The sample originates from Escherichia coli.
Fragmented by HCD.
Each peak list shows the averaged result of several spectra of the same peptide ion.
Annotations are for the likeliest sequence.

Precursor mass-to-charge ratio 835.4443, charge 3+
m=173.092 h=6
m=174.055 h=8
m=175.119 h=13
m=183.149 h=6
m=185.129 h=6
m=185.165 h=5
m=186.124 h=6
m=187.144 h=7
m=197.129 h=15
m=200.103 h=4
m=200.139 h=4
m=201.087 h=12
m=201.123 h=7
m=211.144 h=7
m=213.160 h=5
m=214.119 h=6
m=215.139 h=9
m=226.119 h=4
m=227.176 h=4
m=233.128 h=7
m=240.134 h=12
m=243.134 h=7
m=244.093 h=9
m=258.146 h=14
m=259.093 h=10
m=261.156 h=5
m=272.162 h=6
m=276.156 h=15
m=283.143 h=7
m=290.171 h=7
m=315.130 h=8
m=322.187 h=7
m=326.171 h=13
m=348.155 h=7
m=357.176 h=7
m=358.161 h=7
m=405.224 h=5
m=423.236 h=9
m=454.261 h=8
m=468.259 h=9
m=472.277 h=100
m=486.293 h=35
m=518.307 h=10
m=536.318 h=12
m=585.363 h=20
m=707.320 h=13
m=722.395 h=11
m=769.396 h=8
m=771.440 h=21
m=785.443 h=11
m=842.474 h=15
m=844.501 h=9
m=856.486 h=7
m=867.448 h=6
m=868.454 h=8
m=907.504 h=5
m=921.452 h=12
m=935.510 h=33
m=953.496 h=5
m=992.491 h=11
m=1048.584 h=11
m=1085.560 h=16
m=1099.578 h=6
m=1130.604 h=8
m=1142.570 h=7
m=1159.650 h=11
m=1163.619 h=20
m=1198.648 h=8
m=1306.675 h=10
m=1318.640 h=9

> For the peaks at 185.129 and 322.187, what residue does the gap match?
The separation is 137.058, consistent with histidine (H) at residue mass 137.059.

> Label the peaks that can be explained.
472.277: y4, 935.510: b8, 771.440: y6, 1163.619: b10, 585.363: y5, 1085.560: y9, 197.129: internal-PV, 842.474: y7, 276.156: y2, 258.146: y2-H2O, 326.171: internal-PVE, 536.318: b5, 722.395: b6, 1048.584: b9, 518.307: b5-H2O, 1306.675: b11, 259.093: internal-DE(me), 244.093: internal-DQ, 423.236: b4, 215.139: internal-TL, 468.259: b8++, 1198.648: y10, 454.261: y4-H2O, 315.130: internal-DQA, 211.144: internal-LP, 187.144: internal-TL-CO, 322.187: b3, 357.176: internal-LDQ, 867.448: b15++, 183.149: internal-LP-CO, 185.129: b2, 186.124: internal-NV-CO, 214.119: internal-NV, 405.224: b4-H2O, 907.504: a8, 213.160: internal-VL, 185.165: internal-VL-CO, 200.103: internal-QA

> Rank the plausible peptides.
AIHTLWNVLDE(me)LDQAWLPVEK (confidence 0.95)

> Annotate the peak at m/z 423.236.
It is b4 at m/z 423.236: the first 4 residues (AIHT), charge 1+.

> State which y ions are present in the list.
y2, y4, y5, y6, y7, y9 and y10.